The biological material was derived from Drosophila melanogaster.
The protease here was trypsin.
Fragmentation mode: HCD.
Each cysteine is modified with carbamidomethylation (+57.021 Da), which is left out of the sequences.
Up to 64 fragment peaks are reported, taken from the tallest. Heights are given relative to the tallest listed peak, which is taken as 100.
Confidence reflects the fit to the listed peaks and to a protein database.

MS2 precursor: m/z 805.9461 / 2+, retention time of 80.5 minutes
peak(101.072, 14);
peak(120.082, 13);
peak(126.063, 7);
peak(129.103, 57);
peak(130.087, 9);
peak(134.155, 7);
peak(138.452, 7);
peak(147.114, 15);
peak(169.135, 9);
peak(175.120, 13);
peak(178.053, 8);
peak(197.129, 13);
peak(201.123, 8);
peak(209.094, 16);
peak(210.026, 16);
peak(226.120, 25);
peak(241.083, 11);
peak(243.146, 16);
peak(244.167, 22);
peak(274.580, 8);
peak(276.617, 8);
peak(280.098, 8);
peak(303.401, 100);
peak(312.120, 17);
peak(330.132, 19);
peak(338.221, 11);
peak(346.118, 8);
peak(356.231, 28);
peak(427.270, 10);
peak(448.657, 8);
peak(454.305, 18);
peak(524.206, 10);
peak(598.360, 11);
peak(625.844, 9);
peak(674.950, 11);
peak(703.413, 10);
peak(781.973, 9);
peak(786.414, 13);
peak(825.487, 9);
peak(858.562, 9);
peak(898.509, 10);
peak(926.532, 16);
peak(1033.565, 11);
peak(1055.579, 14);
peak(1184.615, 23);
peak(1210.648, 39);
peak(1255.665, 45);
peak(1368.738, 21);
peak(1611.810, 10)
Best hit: NKLAEETGGLSGPPLK [99%]
Precursor error: +6.3 ppm
Intensity explained: 47%
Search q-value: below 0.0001
Organism: Drosophila melanogaster
Precursor neutral mass: 1609.878 Da
Fragment assignments:
| m/z | ion |
|---|---|
| 129.103 | y1-H2O |
| 130.087 | y1-NH3 |
| 147.114 | y1 |
| 226.120 | b2-NH3 |
| 243.146 | b2 |
| 312.120 | internal-AEE-H2O |
| 330.132 | internal-AEE |
| 338.221 | b3-H2O |
| 356.231 | b3 |
| 427.270 | b4 |
| 454.305 | y4 |
| 598.360 | y6 |
| 786.414 | b7 |
| 825.487 | y9 |
| 926.532 | y10 |
| 1055.579 | y11 |
| 1184.615 | y12 |
| 1255.665 | y13 |
| 1368.738 | y14 |